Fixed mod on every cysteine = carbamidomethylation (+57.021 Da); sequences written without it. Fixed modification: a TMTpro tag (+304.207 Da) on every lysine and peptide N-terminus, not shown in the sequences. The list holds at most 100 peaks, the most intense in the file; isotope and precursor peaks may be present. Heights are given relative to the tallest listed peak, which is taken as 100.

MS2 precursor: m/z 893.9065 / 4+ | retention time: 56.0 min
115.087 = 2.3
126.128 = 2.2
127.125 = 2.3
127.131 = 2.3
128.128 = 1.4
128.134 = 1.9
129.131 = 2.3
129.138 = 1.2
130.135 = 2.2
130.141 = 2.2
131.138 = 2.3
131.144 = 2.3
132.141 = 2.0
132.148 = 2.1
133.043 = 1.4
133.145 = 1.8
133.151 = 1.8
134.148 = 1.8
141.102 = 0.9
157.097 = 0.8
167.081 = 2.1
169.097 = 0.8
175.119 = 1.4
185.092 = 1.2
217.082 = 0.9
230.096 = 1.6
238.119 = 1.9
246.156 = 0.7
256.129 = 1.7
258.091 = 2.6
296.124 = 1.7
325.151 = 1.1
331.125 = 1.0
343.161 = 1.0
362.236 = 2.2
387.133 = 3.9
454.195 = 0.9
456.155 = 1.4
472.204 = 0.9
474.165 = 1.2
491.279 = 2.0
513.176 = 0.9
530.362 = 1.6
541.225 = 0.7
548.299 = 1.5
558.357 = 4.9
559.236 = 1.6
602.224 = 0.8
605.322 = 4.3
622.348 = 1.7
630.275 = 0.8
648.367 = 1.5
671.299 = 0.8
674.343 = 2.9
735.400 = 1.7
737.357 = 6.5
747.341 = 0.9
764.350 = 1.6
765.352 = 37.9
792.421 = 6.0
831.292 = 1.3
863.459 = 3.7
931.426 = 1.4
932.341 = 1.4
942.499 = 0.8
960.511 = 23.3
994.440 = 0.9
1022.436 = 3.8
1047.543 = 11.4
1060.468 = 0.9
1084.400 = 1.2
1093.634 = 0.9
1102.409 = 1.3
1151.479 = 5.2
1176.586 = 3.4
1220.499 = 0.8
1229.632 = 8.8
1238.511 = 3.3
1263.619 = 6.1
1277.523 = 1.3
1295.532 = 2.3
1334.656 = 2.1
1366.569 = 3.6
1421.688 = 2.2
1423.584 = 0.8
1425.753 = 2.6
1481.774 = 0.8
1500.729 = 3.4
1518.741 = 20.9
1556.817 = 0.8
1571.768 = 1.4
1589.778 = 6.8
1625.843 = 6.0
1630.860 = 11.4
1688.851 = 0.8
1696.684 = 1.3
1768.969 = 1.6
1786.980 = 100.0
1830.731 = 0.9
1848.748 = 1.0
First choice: GEGGCPCESGAGGDTSTVAPSASESPAGSTSTLAR (confidence 99%)
Modified residues: only the fixed ones | Chemical formula: C135[13C]7H231N41[15N]2O60S2 | Calculated monoisotopic mass: 3571.5963 Da | Precursor error: +0.2 ppm | Backbone bonds with an ion: 27 of 34 | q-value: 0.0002 | Protein match: Transmembrane protein 132A (Tmem132a, Q80WF4) | Location: 916-950 | Observed mass: 3571.597 Da
Fragment annotation: reporter ion (126.13) | reporter ion (127.13) | reporter ion (127.13) | reporter ion (128.13) | reporter ion (128.13) | reporter ion (129.13) | reporter ion (129.14) | reporter ion (130.14) | reporter ion (130.14) | reporter ion (131.14) | reporter ion (131.14) | reporter ion (132.14) | reporter ion (132.15) | immonium C(cam) (133.04) | reporter ion (133.15) | reporter ion (133.15) | reporter ion (134.15) | int. AP-CO (141.10) | int. PS-CO (157.10) | int. PS-H2O (167.08) | int. AP (169.10) | y1 (175.12) | int. PS (185.09) | int. ES (217.08) | int. CP-CO (230.10) | int. APS-H2O (238.12) | y2 (246.16) | int. APS (256.13) | int. CP (258.09) | int. GGDT (331.13) | int. PSAS (343.16) | b1 (362.24) | int. PCE (387.13) | int. PSASE (472.20) | int. PCES (474.17) | b2 (491.28) | b3 (548.30) | int. PSASES (559.24) | int. PCESGA (602.22) | b4 (605.32) | y6 (648.37) | y7 (735.40) | a5 (737.36) | b5-H2O (747.34) | b5 (765.35) | y8 (792.42) | y9 (863.46) | y10-H2O (942.50) | y10 (960.51) | a7 (994.44) | b7 (1022.44) | y11 (1047.54) | b8 (1151.48) | y12 (1176.59) | b9-H2O (1220.50) | b9 (1238.51) | y13 (1263.62) | b10-H2O (1277.52) | b10 (1295.53) | y14 (1334.66) | b11 (1366.57) | y15 (1421.69) | b12 (1423.58) | y16-H2O (1500.73) | y16 (1518.74) | y17-H2O (1571.77) | y17 (1589.78) | y18 (1688.85) | b15 (1696.68)

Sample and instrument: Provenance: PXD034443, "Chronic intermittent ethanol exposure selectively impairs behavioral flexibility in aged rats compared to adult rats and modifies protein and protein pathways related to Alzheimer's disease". Taxonomy: Rattus norvegicus. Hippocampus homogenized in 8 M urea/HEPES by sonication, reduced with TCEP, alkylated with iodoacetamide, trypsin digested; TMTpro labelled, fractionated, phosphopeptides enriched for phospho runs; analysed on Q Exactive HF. Recorded for this sample: material: hippocampus; time: young adult (8 weeks old at start); tmt mix: ethanol gavage and water gavage rats; fraction: 3. The peptides come from proteins digested with trypsin. Tandem mass spectra were obtained on Q Exactive HF.